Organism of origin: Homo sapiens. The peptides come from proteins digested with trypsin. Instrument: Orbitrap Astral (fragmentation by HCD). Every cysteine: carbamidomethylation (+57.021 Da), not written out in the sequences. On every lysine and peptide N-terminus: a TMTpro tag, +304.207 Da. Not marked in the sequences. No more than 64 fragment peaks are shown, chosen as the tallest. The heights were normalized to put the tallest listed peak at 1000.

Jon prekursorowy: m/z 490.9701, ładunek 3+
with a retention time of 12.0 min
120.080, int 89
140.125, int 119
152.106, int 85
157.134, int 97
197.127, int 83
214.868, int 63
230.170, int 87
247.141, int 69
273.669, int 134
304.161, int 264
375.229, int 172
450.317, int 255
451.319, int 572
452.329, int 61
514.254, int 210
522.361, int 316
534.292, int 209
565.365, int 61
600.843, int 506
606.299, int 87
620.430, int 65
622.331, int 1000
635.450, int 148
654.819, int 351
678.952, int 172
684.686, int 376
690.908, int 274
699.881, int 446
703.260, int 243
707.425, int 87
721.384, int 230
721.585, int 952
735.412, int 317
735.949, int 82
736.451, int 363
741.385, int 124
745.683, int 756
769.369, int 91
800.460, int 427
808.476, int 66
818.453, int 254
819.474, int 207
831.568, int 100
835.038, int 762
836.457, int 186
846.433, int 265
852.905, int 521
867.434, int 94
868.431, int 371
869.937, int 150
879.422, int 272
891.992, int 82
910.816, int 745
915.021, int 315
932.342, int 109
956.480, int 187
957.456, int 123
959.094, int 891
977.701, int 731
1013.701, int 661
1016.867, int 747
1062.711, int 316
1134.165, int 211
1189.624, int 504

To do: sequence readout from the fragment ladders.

Precursor at m/z 490.9701 and 3+, hence neutral mass 1469.888 Da.

Reading from the C-terminal end, the y series starts at water plus a proton (19.018):
y1 451.319: +432.301 = K(+304.21)
y2 522.361: +71.042 = A
y3 635.450: +113.089 = L/I
The gap from the last y ion to the whole peptide (MH+) is 835.45, which corresponds to a stretch that the mass alone does not identify

With a proton (1.007) as the starting point, the b ladder from the N-terminus reads:
b2 622.331: +621.324 = possibly M + W, after taking off the terminal +304.21 (order not shown)
b3 735.412: +113.081 = L/I
b4 836.457: +101.045 = T
(MH+ - H2O) less the final b ion: 616.43 = a stretch that the mass alone does not identify

Result: [gap 621.324]LTLAK, incomplete where a mass is shown. L = Leu or Ile.

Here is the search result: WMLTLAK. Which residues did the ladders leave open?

Gap 621.324 -> (+304.21)-WM (621.327)
Total: 1469.893 Da calculated, 1469.888 Da from the precursor.

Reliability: 95%
Ions assigned: y1 451.319 | y2 522.361 | b2 622.331 | y3 635.450 | a3 707.425 | b3 735.412 | precursor(2+) 735.949 | b4-H2O 818.453 | y5-H2O 831.568 | b4 836.457